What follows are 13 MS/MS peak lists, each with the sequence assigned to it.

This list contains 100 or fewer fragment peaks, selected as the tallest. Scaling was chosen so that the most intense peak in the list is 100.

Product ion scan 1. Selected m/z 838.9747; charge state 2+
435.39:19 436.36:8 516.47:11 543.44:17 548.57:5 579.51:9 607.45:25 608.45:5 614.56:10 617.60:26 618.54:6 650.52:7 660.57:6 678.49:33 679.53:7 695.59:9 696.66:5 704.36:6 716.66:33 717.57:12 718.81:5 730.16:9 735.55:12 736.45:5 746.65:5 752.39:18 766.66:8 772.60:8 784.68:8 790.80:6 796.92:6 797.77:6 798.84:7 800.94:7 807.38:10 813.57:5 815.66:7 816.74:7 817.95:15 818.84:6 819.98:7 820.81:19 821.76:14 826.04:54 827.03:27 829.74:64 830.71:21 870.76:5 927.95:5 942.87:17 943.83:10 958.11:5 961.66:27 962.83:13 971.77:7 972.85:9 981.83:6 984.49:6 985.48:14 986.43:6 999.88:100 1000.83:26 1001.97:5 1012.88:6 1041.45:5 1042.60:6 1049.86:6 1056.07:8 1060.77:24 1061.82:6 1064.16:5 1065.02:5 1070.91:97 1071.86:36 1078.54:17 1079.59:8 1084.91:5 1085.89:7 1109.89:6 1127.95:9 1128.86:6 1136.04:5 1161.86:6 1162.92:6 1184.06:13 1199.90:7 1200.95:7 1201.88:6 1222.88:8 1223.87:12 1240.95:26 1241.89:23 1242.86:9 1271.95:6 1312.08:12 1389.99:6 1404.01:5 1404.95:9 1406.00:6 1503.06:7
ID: FAM[+15.9949]AGIAGILVTDLLR
Confidence in the match: 99%
Chemical formula: C76H129N19O21S | Precursor mass error: +1.0 ppm | Stretches of unproven order: F1-A2, D13-L14
Fragment annotation:
* 516.47 = y4
* 617.60 = y5
* 716.66 = y6
* 829.74 = y7
* 942.87 = y8
* 999.88 = y9
* 1070.91 = y10
* 1184.06 = y11
* 1240.95 = y12
* 1312.08 = y13
* 730.16 = y14^2
* 607.45 = b6
* 678.49 = b7
* 735.55 = b8
* 961.66 = b10
* 1060.77 = b11
* 1161.86 = b12
* 1389.99 = b14
* 1503.06 = b15
* 981.83 = y9-H2O
* 1222.88 = y12-H2O
* 660.57 = b7-H2O
* 579.51 = a6
* 650.52 = a7
* 608.45 = b6 13C
* 618.54 = y5 13C
* 679.53 = b7 13C
* 736.45 = b8 13C
* 830.71 = y7 13C
* 943.83 = y8 13C
* 962.83 = b10 13C
* 1000.83 = y9 13C
* 1061.82 = b11 13C
* 1071.86 = y10 13C
* 1162.92 = b12 13C
* 1241.89 = y12 13C

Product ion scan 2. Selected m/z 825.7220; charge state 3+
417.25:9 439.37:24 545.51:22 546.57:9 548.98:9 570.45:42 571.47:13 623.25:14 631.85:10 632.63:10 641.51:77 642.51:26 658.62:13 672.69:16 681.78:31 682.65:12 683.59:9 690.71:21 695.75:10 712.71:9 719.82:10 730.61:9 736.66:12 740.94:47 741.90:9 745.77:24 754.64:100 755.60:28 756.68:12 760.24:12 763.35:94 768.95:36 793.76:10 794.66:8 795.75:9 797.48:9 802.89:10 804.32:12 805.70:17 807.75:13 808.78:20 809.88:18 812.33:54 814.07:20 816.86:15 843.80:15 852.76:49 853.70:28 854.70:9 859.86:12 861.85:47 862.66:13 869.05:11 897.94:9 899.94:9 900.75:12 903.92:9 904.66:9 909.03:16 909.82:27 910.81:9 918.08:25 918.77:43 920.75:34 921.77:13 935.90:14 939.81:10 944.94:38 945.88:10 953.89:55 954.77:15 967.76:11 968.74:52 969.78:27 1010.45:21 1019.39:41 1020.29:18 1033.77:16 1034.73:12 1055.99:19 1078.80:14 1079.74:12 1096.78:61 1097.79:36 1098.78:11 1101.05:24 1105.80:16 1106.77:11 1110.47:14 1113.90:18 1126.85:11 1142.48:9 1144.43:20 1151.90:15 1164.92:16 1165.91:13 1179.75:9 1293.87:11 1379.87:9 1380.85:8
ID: SYDPTTHFETTVQDVLAMYTR
Confidence in the match: 99%
Chemical formula: C109H163N27O37S | Precursor mass error: +0.7 ppm | Stretches of unproven order: S1-D3, P4-T10, T11-V12, Y19-R21
Fragment annotation:
* 439.37 = y3
* 570.45 = y4
* 641.51 = y5
* 754.64 = y6
* 853.70 = y7
* 968.74 = y8
* 1096.78 = y9
* 1055.99 = y18^2
* 1179.75 = b10
* 812.33 = b14^2
* 861.85 = b15^2
* 918.08 = b16^2
* 953.89 = b17^2
* 1019.39 = b18^2
* 852.76 = b15-H2O^2
* 690.71 = b12^2 or y12-H2O^2
* 1379.87 = b12 or y12-H2O
* 571.47 = y4 13C
* 642.51 = y5 13C
* 755.60 = y6 13C
* 854.70 = y7 13C
* 969.78 = y8 13C
* 1097.79 = y9 13C

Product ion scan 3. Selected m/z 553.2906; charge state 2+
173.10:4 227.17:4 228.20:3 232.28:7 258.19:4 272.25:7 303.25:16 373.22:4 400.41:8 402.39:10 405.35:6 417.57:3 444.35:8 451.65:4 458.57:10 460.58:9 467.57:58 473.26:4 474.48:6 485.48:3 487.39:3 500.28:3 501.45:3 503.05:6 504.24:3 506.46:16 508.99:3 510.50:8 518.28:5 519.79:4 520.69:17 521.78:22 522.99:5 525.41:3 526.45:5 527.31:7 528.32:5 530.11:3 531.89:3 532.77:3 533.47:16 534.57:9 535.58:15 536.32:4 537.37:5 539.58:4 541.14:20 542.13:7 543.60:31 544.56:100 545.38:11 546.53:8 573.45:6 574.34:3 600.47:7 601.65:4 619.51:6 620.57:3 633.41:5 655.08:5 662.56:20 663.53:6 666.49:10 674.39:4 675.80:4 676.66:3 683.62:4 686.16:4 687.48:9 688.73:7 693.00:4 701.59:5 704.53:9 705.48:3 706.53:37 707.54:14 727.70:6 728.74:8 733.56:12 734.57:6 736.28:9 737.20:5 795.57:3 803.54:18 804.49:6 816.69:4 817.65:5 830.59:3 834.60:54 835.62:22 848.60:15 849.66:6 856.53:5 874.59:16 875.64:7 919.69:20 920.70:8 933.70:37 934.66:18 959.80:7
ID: TAVQSLTEEK
Confidence in the match: 99%
Chemical formula: C46H80N12O19 | Precursor mass error: +0.3 ppm | Stretches of unproven order: T1-A2, E9-K10
Fragment annotation:
* 405.35 = y3
* 506.46 = y4
* 619.51 = y5
* 706.53 = y6
* 834.60 = y7
* 933.70 = y8
* 467.57 = y8^2
* 173.10 = b2
* 272.25 = b3
* 400.41 = b4
* 487.39 = b5
* 600.47 = b6
* 701.59 = b7
* 830.59 = b8
* 683.62 = b7-H2O
* 544.56 = parent-H2O^2
* 601.65 = b6 13C
* 620.57 = y5 13C
* 707.54 = y6 13C
* 835.62 = y7 13C
* 934.66 = y8 13C

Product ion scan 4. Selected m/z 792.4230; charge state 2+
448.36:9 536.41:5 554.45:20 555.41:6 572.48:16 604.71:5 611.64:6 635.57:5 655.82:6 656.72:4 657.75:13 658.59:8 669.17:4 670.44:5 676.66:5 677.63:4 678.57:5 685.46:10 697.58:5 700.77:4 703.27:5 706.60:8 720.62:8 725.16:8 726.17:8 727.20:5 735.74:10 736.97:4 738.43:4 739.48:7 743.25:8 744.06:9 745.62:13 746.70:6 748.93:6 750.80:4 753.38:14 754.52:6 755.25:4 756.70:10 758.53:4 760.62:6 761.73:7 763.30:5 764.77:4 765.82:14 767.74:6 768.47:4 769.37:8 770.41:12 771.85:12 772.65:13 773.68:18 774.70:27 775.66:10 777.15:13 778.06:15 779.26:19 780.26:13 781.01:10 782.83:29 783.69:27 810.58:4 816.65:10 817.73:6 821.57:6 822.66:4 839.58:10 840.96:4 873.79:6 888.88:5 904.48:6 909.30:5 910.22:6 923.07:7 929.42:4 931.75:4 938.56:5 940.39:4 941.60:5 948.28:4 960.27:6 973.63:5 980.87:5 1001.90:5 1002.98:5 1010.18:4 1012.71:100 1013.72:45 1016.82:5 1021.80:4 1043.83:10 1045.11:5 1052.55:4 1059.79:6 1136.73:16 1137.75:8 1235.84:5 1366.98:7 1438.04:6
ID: TQQTIPAVPTVGESR
Confidence in the match: 90%
Chemical formula: C67H114N20O24 | Precursor mass error: -0.0 ppm | Stretches of unproven order: T1-I5, P6-V8, P9-V11, G12-R15
Fragment annotation:
* 448.36 = y4
* 745.62 = y7
* 1012.71 = y10
* 572.48 = b5
* 839.58 = b8
* 1136.73 = b11
* 554.45 = b5-H2O
* 821.57 = b8-H2O
* 746.70 = y7 13C
* 1013.72 = y10 13C
* 1137.75 = b11 13C

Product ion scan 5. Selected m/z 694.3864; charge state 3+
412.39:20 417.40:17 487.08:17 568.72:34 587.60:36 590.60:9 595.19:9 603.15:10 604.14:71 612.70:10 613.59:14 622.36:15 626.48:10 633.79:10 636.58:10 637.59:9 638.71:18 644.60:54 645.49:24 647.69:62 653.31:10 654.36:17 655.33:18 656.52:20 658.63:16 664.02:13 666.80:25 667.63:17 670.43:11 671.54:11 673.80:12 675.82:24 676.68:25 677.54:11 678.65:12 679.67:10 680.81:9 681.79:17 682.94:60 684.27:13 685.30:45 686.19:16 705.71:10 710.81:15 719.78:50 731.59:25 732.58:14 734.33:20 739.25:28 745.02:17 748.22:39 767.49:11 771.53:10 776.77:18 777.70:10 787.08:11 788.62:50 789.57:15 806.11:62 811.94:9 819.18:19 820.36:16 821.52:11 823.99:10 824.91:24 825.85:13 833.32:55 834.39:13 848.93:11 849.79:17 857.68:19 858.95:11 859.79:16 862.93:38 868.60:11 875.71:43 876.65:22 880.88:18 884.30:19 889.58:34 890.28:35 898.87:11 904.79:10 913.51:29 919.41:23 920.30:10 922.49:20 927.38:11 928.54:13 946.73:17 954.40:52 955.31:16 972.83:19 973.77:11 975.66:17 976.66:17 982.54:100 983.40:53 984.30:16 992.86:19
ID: THPSLPLILYASGSGGLLER
Confidence in the match: 99%
Chemical formula: C94H153N25O28 | Precursor mass error: +2.7 ppm | Stretches of unproven order: T1-I8
Fragment annotation:
* 417.40 = y3
* 587.60 = y5
* 644.60 = y6
* 731.59 = y7
* 788.62 = y8
* 875.71 = y9
* 946.73 = y10
* 859.79 = b8
* 972.83 = b9
* 568.72 = b10^2
* 604.14 = b11^2
* 647.69 = b12^2
* 719.78 = b14^2
* 748.22 = b15^2
* 776.77 = b16^2
* 833.32 = b17^2
* 889.58 = b18^2
* 954.40 = b19^2
* 857.68 = y9-H2O
* 645.49 = y6 13C
* 732.58 = y7 13C
* 789.57 = y8 13C
* 876.65 = y9 13C
* 973.77 = b9 13C

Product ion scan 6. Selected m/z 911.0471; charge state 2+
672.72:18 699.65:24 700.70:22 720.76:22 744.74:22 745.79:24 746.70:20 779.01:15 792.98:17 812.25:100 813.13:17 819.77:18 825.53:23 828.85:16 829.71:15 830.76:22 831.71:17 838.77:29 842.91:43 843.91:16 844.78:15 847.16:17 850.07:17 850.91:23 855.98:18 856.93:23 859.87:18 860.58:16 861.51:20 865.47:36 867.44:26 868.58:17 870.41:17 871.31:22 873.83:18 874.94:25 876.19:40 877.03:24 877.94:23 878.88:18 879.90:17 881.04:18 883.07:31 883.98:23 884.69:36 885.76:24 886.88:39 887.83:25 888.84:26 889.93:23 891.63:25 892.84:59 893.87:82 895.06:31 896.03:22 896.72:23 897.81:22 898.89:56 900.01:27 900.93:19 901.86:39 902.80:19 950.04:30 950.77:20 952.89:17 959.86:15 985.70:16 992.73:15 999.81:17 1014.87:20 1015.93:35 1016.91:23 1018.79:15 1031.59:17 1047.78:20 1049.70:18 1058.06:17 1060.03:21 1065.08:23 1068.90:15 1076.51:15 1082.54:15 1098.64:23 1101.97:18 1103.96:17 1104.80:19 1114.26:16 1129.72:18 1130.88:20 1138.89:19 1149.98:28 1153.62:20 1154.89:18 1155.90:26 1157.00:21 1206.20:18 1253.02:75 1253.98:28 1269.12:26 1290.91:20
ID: KNVNLPGIVVDLPTITK
Confidence in the match: 90%
Chemical formula: C83H145N21O24 | Precursor mass error: +1.4 ppm | Stretches of unproven order: K1-L5, G7-I8, V10-D11, L12-K17
Fragment annotation:
* 672.72 = y6
* 886.88 = y8
* 985.70 = y9
* 1155.90 = y11
* 1253.02 = y12
* 1149.98 = b11
* 887.83 = y8 13C
* 1157.00 = y11 13C
* 1253.98 = y12 13C

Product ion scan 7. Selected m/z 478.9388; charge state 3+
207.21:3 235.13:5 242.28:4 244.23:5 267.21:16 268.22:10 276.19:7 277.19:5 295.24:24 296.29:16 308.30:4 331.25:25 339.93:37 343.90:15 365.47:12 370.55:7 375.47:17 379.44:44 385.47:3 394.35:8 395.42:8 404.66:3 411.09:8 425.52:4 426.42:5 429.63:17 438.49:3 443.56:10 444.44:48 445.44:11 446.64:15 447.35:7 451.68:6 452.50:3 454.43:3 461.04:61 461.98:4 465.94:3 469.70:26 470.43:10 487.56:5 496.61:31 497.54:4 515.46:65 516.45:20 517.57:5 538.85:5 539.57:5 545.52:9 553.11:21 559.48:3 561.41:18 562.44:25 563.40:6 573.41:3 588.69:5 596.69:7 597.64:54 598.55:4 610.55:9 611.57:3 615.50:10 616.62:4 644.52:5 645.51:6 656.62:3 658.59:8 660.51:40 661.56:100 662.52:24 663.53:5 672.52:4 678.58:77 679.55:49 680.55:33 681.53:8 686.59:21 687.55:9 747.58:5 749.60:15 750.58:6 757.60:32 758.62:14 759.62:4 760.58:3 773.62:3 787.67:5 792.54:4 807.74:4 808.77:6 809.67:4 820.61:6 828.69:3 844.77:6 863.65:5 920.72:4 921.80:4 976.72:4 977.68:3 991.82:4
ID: IKFPEAAYALSPK
Confidence in the match: 99%
Chemical formula: C69H107N15O18 | Precursor mass error: +1.9 ppm | Stretches of unproven order: F3-E5, P12-K13
Fragment annotation:
* 244.23 = y2
* 331.25 = y3
* 444.44 = y4
* 515.46 = y5
* 678.58 = y6
* 339.93 = y6^2
* 749.60 = y7
* 375.47 = y7^2
* 820.61 = y8
* 597.64 = y11^2
* 661.56 = y12^2
* 242.28 = b2
* 615.50 = b5
* 686.59 = b6
* 343.90 = b6^2
* 757.60 = b7
* 379.44 = b7^2
* 920.72 = b8
* 461.04 = b8^2
* 496.61 = b9^2
* 553.11 = b10^2
* 426.42 = y4-H2O
* 445.44 = y4 13C
* 516.45 = y5 13C
* 616.62 = b5 13C
* 687.55 = b6 13C
* 750.58 = y7 13C
* 758.62 = b7 13C

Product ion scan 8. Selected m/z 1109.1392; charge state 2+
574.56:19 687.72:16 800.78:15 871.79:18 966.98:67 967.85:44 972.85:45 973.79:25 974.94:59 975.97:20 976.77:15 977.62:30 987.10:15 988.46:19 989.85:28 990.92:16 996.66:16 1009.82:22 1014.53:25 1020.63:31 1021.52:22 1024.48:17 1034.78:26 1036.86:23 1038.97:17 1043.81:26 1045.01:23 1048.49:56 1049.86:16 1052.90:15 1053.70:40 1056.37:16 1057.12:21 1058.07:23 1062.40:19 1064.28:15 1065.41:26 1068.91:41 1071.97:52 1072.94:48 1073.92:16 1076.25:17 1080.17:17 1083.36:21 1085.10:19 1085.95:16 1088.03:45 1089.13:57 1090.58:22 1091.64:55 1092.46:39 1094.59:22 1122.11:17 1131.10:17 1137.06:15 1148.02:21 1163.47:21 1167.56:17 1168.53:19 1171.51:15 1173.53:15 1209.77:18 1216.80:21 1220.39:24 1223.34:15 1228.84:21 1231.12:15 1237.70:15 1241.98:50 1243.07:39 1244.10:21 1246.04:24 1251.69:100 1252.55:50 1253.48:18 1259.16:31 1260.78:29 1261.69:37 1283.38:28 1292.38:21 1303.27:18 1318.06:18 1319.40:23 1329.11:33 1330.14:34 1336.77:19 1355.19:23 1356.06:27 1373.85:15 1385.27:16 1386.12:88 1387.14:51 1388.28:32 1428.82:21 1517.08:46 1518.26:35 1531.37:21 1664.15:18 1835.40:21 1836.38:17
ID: VAVIGGGFMGSGIVTALILSNIK
Confidence in the match: 99%
Chemical formula: C101H173N25O28S | Precursor mass error: +1.6 ppm | Stretches of unproven order: V1-A2, I4-G7, G12-I13, L19-K23
Fragment annotation:
* 574.56 = y5
* 687.72 = y6
* 800.78 = y7
* 871.79 = y8
* 972.85 = y9
* 1071.97 = y10
* 1241.98 = y12
* 1329.11 = y13
* 1386.12 = y14
* 1517.08 = y15
* 1664.15 = y16
* 974.94 = y20^2
* 1024.48 = y21^2
* 973.79 = y9 13C
* 1243.07 = y12 13C
* 1330.14 = y13 13C
* 1387.14 = y14 13C
* 1518.26 = y15 13C

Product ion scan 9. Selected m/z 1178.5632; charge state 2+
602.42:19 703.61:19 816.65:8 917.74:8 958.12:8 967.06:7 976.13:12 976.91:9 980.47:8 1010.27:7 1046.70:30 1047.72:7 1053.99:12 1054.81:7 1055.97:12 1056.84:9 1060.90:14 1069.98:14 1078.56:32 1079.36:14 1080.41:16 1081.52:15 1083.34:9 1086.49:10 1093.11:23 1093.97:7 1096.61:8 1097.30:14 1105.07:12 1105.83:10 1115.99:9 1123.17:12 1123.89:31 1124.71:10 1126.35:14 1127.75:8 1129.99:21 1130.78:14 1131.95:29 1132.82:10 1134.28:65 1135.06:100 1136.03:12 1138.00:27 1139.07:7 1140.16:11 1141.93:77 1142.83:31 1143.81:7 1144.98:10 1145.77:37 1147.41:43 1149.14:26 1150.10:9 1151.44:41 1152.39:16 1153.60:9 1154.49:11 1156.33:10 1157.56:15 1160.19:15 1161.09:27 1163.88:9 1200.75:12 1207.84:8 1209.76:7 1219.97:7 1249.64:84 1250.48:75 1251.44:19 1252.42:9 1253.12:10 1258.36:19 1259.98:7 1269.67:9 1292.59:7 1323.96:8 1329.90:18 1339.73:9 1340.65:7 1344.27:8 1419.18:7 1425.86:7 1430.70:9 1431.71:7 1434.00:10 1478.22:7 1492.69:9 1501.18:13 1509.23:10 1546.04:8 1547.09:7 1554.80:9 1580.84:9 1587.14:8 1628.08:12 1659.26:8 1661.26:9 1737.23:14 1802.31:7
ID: ISPEQADDGNALVETLTPNEDK
Confidence in the match: 90%
Chemical formula: C98H158N26O41 | Precursor mass error: +1.7 ppm | Stretches of unproven order: I1-S2, P3-N10, A11-L12, P18-K22
Fragment annotation:
* 602.42 = y5
* 703.61 = y6
* 816.65 = y7
* 917.74 = y8
* 1046.70 = y9
* 1145.77 = y10
* 1329.90 = y12
* 1078.56 = y20^2
* 1127.75 = y10-H2O
* 1425.86 = y13-H2O
* 1047.72 = y9 13C

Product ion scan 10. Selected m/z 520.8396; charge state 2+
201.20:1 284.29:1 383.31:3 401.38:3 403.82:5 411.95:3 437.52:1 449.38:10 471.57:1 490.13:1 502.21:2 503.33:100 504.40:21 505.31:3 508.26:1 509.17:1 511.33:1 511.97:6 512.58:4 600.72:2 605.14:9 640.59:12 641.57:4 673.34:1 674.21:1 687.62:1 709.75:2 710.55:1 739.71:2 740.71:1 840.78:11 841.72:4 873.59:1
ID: VTTVPLGILK
Confidence in the match: 90%
Chemical formula: C49H89N11O13 | Precursor mass error: +0.5 ppm | Stretches of unproven order: V1-T2, T3-V4, P5-K10
Fragment annotation:
* 640.59 = y6
* 840.78 = y8
* 401.38 = b4
* 411.95 = y8-H2O^2
* 383.31 = b4-H2O
* 511.97 = parent-H2O^2
* 641.57 = y6 13C
* 841.72 = y8 13C

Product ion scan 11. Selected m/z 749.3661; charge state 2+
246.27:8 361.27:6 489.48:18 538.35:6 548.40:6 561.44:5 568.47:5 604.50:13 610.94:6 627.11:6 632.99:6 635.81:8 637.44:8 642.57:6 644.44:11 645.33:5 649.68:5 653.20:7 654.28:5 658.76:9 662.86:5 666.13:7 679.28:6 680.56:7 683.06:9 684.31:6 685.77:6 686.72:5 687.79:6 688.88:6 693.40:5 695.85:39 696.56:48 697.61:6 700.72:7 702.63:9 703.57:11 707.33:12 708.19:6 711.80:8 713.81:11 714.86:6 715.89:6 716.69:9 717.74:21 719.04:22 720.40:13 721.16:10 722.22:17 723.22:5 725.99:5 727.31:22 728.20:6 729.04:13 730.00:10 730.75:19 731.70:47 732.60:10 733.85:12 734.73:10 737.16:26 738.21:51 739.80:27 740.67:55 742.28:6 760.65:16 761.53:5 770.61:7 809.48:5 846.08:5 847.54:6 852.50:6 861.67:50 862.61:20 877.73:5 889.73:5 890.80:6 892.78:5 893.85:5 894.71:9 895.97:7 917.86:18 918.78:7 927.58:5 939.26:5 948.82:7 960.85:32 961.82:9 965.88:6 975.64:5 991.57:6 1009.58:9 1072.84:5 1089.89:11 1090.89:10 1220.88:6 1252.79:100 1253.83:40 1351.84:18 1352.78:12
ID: GGYMEVTGVDKDVK
Confidence in the match: 99%
Chemical formula: C64H104N16O23S | Precursor mass error: -0.3 ppm | Stretches of unproven order: G1-Y3
Fragment annotation:
* 246.27 = y2
* 361.27 = y3
* 489.48 = y4
* 604.50 = y5
* 703.57 = y6
* 760.65 = y7
* 861.67 = y8
* 960.85 = y9
* 1089.89 = y10
* 1220.88 = y11
* 538.35 = b5
* 637.44 = b6
* 894.71 = b9
* 1009.58 = b10
* 1252.79 = b12
* 1351.84 = b13
* 1072.84 = y10-NH3
* 720.40 = b7-H2O
* 991.57 = b10-H2O
* 740.67 = parent-H2O^2
* 761.53 = y7 13C
* 862.61 = y8 13C
* 961.82 = y9 13C
* 1090.89 = y10 13C
* 1253.83 = b12 13C
* 1352.78 = b13 13C

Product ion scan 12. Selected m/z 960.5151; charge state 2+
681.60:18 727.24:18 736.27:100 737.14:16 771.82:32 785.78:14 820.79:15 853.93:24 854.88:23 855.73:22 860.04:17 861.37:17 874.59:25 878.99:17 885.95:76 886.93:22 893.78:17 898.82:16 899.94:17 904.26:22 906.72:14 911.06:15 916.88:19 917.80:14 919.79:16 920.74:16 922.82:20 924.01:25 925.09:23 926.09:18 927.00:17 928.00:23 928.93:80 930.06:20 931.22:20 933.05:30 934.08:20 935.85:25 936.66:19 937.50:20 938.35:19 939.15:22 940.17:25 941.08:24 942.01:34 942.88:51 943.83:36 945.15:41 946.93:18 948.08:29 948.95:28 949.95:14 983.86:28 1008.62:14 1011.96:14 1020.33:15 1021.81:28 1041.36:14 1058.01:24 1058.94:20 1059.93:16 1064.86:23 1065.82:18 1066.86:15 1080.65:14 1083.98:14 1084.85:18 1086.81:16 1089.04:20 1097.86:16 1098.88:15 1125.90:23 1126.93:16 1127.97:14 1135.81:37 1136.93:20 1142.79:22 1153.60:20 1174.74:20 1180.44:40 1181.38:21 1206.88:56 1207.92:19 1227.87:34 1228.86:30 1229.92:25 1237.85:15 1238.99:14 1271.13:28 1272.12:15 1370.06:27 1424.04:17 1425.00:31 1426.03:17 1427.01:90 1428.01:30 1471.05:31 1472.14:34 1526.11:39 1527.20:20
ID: LPAIVGYANTM[+15.9949]ELALTAR
Confidence in the match: 90%
Chemical formula: C85H142N22O26S | Precursor mass error: -1.6 ppm | Stretches of unproven order: L1-I4, M11-R18
Fragment annotation:
* 920.74 = y8
* 1021.81 = y9
* 1135.81 = y10
* 1206.88 = y11
* 1370.06 = y12
* 1427.01 = y13
* 1526.11 = y14
* 785.78 = b8
* 1136.93 = y10 13C
* 1207.92 = y11 13C
* 1428.01 = y13 13C
* 1527.20 = y14 13C

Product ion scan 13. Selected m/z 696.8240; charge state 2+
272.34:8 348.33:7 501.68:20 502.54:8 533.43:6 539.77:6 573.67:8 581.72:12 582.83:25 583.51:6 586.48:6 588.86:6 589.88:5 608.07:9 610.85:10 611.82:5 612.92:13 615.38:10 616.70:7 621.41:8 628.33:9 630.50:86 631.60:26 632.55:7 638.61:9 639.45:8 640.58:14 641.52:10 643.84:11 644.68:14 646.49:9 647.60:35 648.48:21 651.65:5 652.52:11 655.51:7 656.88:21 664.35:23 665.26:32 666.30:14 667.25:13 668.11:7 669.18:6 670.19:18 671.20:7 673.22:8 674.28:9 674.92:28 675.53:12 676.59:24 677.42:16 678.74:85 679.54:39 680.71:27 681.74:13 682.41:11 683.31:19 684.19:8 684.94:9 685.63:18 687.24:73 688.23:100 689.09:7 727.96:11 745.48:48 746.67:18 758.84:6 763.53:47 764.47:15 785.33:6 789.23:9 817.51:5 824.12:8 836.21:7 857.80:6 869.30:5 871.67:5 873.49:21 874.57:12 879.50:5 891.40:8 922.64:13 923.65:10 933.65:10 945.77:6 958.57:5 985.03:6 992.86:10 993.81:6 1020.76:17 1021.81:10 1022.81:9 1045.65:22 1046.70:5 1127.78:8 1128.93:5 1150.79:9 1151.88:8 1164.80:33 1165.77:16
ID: VEGSFQDPGQSNK
Confidence in the match: 99%
Chemical formula: C58H89N17O23 | Precursor mass error: +1.2 ppm | Stretches of unproven order: G3-S4, G9-Q10, S11-K13
Fragment annotation:
* 348.33 = y3
* 533.43 = y5
* 630.50 = y6
* 745.48 = y7
* 873.49 = y8
* 1020.76 = y9
* 1164.80 = y11
* 647.60 = y12^2
* 763.53 = b7
* 1045.65 = b10
* 688.23 = parent-H2O^2
* 631.60 = y6 13C
* 746.67 = y7 13C
* 764.47 = b7 13C
* 874.57 = y8 13C
* 1021.81 = y9 13C
* 1046.70 = b10 13C
* 1165.77 = y11 13C

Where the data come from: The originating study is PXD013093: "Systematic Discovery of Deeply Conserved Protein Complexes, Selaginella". The sample comes from Selaginella moellendorffii. Proteolysis was carried out with trypsin. The instrument in this experiment was Orbitrap Fusion Lumos. Fragments were measured at unit resolution, so match them within 0.5 m/z.